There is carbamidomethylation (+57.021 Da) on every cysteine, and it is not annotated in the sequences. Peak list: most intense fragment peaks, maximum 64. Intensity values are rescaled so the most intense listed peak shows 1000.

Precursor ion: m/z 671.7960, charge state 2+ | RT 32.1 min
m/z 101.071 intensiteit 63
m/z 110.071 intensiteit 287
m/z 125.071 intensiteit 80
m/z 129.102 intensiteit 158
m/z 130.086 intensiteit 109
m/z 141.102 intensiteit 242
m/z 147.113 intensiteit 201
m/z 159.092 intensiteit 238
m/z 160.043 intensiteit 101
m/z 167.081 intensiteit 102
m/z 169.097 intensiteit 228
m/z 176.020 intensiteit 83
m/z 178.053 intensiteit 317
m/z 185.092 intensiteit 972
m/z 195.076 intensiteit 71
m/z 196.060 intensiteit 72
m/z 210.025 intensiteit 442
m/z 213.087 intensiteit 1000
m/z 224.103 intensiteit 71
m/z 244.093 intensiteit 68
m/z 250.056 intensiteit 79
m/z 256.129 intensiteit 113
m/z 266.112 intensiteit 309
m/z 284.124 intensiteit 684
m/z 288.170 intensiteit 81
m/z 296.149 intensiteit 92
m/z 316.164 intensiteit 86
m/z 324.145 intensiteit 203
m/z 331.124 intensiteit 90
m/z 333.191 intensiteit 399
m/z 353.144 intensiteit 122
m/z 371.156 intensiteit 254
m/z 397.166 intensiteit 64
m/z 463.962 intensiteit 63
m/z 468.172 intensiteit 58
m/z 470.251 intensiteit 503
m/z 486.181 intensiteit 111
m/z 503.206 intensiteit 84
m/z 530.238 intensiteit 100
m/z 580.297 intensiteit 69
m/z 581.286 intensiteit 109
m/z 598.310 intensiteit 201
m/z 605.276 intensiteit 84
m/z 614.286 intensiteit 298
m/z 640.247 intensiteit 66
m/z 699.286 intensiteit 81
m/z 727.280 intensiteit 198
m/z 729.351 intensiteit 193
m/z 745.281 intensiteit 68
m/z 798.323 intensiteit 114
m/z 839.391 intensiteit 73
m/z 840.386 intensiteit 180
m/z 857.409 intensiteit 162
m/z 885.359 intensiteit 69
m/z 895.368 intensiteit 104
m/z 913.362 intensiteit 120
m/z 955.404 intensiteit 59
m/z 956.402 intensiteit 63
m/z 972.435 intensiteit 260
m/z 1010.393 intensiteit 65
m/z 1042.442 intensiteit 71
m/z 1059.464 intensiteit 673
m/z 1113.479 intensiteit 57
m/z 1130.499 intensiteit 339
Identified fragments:
147.11	y(1)
333.19	y(2)
470.25	y(3)
598.31	y(4)
729.35	y(5)
857.41	y(6)
972.44	y(7)
1059.46	y(8)
530.24	y(8)^2+
1130.50	y(9)
614.29	y(10)^2+
213.09	b(2)
284.12	b(3)
371.16	b(4)
486.18	b(5)
745.28	b(7)
1010.39	b(9)
129.10	y(1)-H2O
130.09	y(1)-NH3
316.16	y(2)-NH3
580.30	y(4)-H2O
581.29	y(4)-NH3
840.39	y(6)-NH3
955.40	y(7)-NH3
1042.44	y(8)-NH3
1113.48	y(9)-NH3
605.28	y(10)-H2O^2+
195.08	b(2)-H2O
266.11	b(3)-H2O
353.14	b(4)-H2O
468.17	b(5)-H2O
185.09	a(2)
256.13	a(3)
141.10	internal-PA-CO
169.10	internal-PA
244.09	internal-DQ
296.15	internal-HW-CO
324.15	internal-HW
331.12	internal-SDQ
397.17	internal-MQH
101.07	immonium Q
110.07	immonium H
159.09	immonium W
956.40	y(7)-NH3 isotope
Leading candidate: DPASDQMQHWK [0.99]
Modifications: none | Error: +0.2 ppm | Share of listed intensity explained: 80% | Bond coverage: 10 of 10 | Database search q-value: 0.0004 | Protein match: Catalase (CAT, P04040) | Position in protein: 6-16 | Protein's organism: Homo sapiens | Order not shown by the fragments: none

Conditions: The sample material stems from Homo sapiens. The sample: run type: pooled QC. The protease used was trypsin. Which instrument and fragmentation? Q Exactive Plus and HCD.